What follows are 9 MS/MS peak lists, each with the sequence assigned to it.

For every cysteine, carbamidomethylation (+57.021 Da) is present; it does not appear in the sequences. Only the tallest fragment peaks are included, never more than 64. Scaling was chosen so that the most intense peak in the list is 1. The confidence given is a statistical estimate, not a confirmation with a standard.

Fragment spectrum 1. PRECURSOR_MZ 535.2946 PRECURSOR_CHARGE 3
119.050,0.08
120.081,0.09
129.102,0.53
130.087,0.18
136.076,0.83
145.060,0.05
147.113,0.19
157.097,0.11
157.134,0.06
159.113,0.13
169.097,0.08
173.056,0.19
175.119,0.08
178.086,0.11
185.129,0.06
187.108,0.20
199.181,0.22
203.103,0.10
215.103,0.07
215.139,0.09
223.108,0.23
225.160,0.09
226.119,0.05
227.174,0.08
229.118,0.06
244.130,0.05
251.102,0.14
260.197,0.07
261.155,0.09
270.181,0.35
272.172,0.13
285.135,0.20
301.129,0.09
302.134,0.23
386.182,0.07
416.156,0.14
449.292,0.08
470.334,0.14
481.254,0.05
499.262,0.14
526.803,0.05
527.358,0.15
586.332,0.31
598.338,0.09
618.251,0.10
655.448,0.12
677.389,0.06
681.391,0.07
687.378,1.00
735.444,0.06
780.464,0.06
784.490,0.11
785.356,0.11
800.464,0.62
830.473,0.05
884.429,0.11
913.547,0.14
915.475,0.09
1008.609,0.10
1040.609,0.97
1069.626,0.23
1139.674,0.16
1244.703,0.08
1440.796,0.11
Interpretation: YSVDVPLDKQVVNK (confident)
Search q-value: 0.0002
Protein: 60S ribosomal protein L27 (NEMVEDRAFT_v1g234712, A7S072)
Residues the ladder does not order: V3-D4, P6-L7, D8-V12
Peak labels: 1040.61 = y(9) | 136.08 = immonium Y | 129.10 = y(1)-H2O | 302.13 = internal-SVD | 223.11 = a(2) | 147.11 = y(1) | 130.09 = y(1)-NH3 | 1139.67 = y(10) | 251.10 = b(2) | 1440.80 = y(13) | 261.16 = y(2) | 681.39 = internal-PLDKQV | 677.39 = y(12)^2 | 830.47 = y(7) | 244.13 = y(2)-NH3

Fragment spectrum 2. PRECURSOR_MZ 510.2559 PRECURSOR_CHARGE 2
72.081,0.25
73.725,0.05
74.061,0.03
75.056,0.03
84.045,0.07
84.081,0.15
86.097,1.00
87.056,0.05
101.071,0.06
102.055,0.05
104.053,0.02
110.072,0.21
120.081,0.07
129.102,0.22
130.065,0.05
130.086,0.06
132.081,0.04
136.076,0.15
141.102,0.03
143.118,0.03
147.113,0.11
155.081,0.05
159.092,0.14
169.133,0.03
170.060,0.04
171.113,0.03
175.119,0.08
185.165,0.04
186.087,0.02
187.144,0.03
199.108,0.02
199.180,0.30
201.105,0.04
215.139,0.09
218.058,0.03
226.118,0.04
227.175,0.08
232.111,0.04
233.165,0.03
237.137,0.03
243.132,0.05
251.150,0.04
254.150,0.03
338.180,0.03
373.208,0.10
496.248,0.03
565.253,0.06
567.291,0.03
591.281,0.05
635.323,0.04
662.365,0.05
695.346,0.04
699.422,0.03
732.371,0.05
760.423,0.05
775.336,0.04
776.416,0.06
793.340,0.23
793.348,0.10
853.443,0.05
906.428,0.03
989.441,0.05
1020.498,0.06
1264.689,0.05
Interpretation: LLSDMSPEK (confident)
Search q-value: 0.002
Protein: Mitochondrial enolase superfamily member 1 (NEMVEDRAFT_v1g157829, A7RF96)
Residues the ladder does not order: S3-D4, M5-S6, P7-E8
Peak labels: 86.10 = immonium L/I | 199.18 = a(2) | 793.34 = y(7) | 129.10 = y(1)-H2O | 84.08 = immonium K-NH3 | 147.11 = y(1) | 373.21 = y(3) | 227.18 = b(2) | 84.05 = immonium E-H2O | 130.09 = y(1)-NH3 | 591.28 = y(5) | 102.06 = immonium E | 775.34 = y(7)-H2O | 906.43 = y(8) | 104.05 = immonium M

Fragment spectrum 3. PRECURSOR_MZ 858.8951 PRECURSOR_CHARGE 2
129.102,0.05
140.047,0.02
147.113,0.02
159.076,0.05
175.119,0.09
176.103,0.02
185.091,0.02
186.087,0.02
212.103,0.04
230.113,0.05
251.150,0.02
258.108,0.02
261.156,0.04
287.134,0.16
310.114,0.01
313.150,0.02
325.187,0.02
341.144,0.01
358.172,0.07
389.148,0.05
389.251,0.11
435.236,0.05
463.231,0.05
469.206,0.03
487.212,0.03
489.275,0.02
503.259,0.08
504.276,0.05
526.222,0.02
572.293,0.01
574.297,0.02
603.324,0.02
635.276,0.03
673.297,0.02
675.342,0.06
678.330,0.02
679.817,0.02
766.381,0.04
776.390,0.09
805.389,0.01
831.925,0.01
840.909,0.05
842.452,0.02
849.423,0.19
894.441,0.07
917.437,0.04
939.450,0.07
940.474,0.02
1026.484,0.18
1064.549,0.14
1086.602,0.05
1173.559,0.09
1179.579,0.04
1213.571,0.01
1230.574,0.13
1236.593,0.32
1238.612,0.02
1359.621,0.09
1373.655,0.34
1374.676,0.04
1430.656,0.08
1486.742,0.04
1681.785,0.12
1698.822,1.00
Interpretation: TGQAEGFSYTTANQNK (confident)
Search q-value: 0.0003
Protein: Cytochrome c domain-containing protein (NEMVEDRAFT_v1g164353, A7RZ03)
Residues the ladder does not order: T1-G2, N13-Q14
Peak labels: 1026.48 = y(9) | 287.13 = b(3) | 1230.57 = y(11) | 1359.62 = y(12) | 776.39 = y(7) | 1173.56 = y(10) | 1430.66 = y(13) | 503.26 = y(4) | 358.17 = b(4) | 939.45 = y(8) | 675.34 = y(6) | 159.08 = b(2) | 129.10 = y(1)-H2O | 261.16 = y(2) | 487.21 = b(5) | 469.21 = b(5)-H2O | 147.11 = y(1) | 574.30 = y(5) | 258.11 = internal-AEG | 526.22 = b(6)-H2O | 673.30 = b(7)-H2O | 341.14 = b(4)-NH3

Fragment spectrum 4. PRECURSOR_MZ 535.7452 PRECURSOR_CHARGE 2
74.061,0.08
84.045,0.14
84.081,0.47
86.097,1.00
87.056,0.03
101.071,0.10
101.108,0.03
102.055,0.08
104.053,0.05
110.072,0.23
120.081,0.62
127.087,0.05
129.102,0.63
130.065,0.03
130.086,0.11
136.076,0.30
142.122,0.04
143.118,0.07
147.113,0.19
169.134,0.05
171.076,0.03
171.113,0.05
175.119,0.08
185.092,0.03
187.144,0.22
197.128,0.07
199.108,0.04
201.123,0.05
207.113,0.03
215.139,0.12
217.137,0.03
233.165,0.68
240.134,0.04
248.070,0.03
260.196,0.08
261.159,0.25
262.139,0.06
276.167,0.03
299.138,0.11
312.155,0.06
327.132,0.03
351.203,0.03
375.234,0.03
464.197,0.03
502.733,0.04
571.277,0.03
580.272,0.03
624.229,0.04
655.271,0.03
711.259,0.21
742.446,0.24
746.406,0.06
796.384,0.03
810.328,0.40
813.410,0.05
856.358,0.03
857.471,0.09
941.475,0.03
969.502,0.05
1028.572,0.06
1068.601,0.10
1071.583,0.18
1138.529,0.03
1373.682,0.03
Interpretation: FIVSCSDDK (confident)
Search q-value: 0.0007
Protein: Lissencephaly-1 homolog (v1g242515, A7S338)
Residues the ladder does not order: F1-I2, S6-D7
Peak labels: 86.10 = immonium L/I | 233.17 = a(2) | 129.10 = y(1)-H2O | 120.08 = immonium F | 84.08 = immonium K-NH3 | 810.33 = y(7) | 261.16 = b(2) | 711.26 = y(6) | 147.11 = y(1) | 130.09 = y(1)-NH3 | 262.14 = y(2) | 624.23 = y(5) | 248.07 = internal-SC | 464.20 = y(4) | 101.11 = immonium K

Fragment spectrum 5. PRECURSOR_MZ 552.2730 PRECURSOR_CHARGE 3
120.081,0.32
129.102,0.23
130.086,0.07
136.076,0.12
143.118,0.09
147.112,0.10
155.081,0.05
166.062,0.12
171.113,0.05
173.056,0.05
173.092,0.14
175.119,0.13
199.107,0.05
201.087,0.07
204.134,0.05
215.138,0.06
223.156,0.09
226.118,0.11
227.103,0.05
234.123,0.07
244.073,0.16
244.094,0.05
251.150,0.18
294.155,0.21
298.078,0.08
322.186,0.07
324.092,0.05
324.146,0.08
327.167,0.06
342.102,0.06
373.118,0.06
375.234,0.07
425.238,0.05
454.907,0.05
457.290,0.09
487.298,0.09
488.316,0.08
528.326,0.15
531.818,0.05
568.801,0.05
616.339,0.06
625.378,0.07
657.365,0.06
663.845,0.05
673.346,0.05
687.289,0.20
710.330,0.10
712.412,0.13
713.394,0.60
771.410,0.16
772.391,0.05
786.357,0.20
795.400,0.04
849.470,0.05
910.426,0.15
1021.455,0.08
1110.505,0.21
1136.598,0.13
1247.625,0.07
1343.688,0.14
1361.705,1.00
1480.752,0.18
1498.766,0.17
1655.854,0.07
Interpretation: IEHCGLMTPEQIAR (fairly confident)
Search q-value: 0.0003
Residues the ladder does not order: I1-L6, M7-T8, Q11-A13
Peak labels: 713.39 = y(6) | 175.12 = y(1) | 710.33 = b(6) | 487.30 = y(4) | 1021.46 = b(9)-H2O | 616.34 = y(5) | 215.14 = a(2)

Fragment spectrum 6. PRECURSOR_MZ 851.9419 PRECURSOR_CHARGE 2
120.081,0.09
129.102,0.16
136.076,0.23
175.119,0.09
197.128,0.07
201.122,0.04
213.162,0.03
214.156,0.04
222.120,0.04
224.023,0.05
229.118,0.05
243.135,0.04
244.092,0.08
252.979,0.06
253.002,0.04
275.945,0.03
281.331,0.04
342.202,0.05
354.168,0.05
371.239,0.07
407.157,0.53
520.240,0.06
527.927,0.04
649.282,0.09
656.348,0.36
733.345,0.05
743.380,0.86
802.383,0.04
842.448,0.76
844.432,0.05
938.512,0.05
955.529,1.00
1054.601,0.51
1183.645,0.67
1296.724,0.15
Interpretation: YDQIEVLVSGNNPVR (confident)
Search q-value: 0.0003
Protein: RNA helicase (NEMVEDRAFT_v1g782, A7T8H9)
Residues the ladder does not order: Y1-Q3, G10-N12, P13-V14
Peak labels: 955.53 = y(9) | 743.38 = y(7) | 842.45 = y(8) | 1183.65 = y(11) | 407.16 = b(3) | 1054.60 = y(10) | 656.35 = y(6) | 136.08 = immonium Y | 1296.72 = y(12) | 175.12 = y(1) | 649.28 = b(5) | 244.09 = internal-DQ | 371.24 = y(3) | 197.13 = internal-PV | 520.24 = b(4) | 229.12 = internal-EV | 938.51 = y(9)-NH3 | 342.20 = internal-IEV | 243.14 = internal-IE | 201.12 = internal-EV-CO | 213.16 = internal-VL

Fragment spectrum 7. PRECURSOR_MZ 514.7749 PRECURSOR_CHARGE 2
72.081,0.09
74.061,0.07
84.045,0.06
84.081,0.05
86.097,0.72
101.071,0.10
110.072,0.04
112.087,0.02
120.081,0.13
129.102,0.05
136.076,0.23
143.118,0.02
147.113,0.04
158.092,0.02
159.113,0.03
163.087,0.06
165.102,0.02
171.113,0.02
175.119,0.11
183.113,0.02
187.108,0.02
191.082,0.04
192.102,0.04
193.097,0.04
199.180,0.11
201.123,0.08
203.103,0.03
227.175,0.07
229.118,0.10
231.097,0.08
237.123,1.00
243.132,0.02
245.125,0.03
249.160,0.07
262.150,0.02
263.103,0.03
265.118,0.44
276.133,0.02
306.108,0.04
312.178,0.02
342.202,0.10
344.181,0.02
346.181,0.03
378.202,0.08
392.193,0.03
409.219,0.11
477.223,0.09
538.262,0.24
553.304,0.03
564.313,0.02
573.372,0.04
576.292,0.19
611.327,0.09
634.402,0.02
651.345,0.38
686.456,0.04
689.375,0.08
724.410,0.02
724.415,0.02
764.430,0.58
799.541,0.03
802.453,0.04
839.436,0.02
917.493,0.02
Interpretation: TYLLEFSR (confident)
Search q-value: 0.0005
Protein: Uncharacterized protein (NEMVEDRAFT_v1g247592, A7SV43)
Residues the ladder does not order: T1-Y2
Peak labels: 237.12 = a(2) | 86.10 = immonium L/I | 764.43 = y(6) | 265.12 = b(2) | 651.35 = y(5) | 538.26 = y(4) | 136.08 = immonium Y | 120.08 = immonium F | 175.12 = y(1) | 199.18 = internal-LL-CO | 409.22 = y(3) | 378.20 = b(3) | 227.18 = internal-LL | 74.06 = a(1) | 84.05 = immonium E-H2O | 392.19 = y(3)-NH3 | 245.13 = y(2)-NH3 | 158.09 = y(1)-NH3 | 262.15 = y(2) | 243.13 = internal-LE | 112.09 = immonium R-NH3

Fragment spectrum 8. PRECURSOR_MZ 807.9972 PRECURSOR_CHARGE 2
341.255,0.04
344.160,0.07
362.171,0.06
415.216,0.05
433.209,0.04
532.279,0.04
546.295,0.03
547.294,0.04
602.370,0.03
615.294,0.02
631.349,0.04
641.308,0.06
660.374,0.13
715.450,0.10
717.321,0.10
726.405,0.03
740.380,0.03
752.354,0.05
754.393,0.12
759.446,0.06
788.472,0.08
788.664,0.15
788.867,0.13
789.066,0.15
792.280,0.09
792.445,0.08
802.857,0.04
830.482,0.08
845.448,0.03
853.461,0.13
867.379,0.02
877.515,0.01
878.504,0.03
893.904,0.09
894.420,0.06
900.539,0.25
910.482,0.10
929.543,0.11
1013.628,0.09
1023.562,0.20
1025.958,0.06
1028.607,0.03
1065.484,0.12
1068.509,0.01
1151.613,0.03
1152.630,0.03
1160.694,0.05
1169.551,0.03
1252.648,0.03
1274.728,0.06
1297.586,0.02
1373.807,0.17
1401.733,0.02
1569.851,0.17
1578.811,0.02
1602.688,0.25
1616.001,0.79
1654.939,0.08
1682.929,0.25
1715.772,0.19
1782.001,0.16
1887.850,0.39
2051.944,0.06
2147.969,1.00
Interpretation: LKVNFLPEIITLSK (fairly confident)
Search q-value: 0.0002
Protein: Dynein heavy chain, cytoplasmic (NEMVEDRAFT_v1g241316, A7RXA1)
Residues the ladder does not order: L1-K2, P7-K14
Peak labels: 900.54 = y(8) | 1373.81 = y(12) | 715.45 = b(6) | 1013.63 = y(9) | 1274.73 = y(11) | 1160.69 = y(10) | 341.26 = b(3) | 602.37 = b(5)

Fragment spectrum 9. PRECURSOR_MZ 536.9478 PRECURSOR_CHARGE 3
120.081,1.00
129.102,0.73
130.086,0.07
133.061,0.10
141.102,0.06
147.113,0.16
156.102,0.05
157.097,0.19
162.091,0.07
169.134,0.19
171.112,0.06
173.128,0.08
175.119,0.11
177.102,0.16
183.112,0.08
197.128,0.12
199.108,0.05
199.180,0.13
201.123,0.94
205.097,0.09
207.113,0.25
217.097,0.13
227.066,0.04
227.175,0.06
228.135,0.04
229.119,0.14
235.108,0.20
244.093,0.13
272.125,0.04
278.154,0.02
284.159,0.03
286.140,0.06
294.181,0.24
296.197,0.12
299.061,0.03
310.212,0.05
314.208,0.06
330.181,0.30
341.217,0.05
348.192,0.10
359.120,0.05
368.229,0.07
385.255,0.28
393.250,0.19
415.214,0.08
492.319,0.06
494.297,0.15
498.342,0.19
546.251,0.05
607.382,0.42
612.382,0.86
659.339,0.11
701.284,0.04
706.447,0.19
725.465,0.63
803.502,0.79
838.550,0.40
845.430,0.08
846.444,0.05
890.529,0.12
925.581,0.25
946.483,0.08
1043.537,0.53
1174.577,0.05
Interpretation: GVDQDGFSPVLTVFK (confident)
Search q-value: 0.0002
Protein: TCTP domain-containing protein (NEMVEDRAFT_v1g132059, A7SUA9)
Residues the ladder does not order: G1-V2, Q4-F7
Peak labels: 120.08 = immonium F | 803.50 = y(7) | 129.10 = a(2) | 607.38 = y(5) | 330.18 = internal-TVF-H2O | 294.18 = y(2) | 393.25 = y(3) | 706.45 = y(6) | 157.10 = b(2) | 147.11 = y(1) | 494.30 = y(4) | 197.13 = y(3)^2 | 890.53 = y(8) | 296.20 = internal-VLT-H2O | 348.19 = internal-TVF | 130.09 = y(1)-NH3 | 314.21 = internal-VLT | 359.12 = internal-DQD | 310.21 = internal-PVL | 272.13 = b(3) | 701.28 = b(7)-H2O | 284.16 = internal-SPV

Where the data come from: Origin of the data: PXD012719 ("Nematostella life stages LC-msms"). In terms of species, the sample is from Nematostella vectensis. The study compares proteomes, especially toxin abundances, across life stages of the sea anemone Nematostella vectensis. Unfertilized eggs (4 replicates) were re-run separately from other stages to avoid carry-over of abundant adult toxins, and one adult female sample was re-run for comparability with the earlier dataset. Digestion: trypsin. These spectra were measured on Q Exactive. Peaks come from MaxQuant's processed lists, in which most multiply charged fragments are given as 1+.